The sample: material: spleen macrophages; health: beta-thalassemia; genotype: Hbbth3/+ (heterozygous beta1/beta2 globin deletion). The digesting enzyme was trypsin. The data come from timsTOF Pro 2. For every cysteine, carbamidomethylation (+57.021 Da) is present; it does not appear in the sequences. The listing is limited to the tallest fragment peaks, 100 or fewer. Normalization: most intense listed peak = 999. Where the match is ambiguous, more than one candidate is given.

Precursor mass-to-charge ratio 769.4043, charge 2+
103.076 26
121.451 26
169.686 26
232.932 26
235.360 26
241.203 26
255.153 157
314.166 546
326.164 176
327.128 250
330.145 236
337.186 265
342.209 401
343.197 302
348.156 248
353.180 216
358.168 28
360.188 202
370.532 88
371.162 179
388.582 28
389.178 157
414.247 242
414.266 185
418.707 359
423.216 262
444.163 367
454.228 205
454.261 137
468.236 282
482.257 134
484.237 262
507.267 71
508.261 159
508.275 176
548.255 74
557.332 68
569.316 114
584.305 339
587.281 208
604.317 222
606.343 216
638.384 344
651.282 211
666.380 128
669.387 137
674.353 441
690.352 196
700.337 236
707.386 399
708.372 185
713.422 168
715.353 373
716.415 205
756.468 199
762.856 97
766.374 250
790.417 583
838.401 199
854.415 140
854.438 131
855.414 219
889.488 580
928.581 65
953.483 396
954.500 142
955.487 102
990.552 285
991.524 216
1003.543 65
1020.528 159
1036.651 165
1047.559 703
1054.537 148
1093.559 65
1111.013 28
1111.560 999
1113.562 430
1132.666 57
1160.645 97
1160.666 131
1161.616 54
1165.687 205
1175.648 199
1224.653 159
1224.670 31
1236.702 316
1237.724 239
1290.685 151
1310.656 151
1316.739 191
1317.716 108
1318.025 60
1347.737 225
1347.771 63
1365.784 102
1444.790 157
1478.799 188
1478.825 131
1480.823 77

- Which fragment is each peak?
    314.166 b3
  418.707 y7-H2O^2
  468.236 y8-H2O^2
  507.267 y4
  604.317 y11-NH3^2
  606.343 y5
  666.380 b7-H2O
  690.352 y6-NH3
  707.386 y6
  790.417 y7-CH4SO
  854.415 y7
  889.488 y8-CH4SO
  953.483 y8
  1047.559 y10-CH4SO
  1054.537 y9
  1093.559 y10-H2O
  1111.560 y10
  1160.645 y11-CH4SO
  1224.653 y11

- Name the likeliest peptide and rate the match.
  ALELGTVM[Oxidation]TVFNAR (secure)

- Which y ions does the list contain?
  y4, y5, y6, y7, y8, y9, y10 and y11.

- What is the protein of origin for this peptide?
  1-phosphatidylinositol 4,5-bisphosphate phosphodiesterase gamma-2 (Plcg2, Q8CIH5), residues 21 to 34.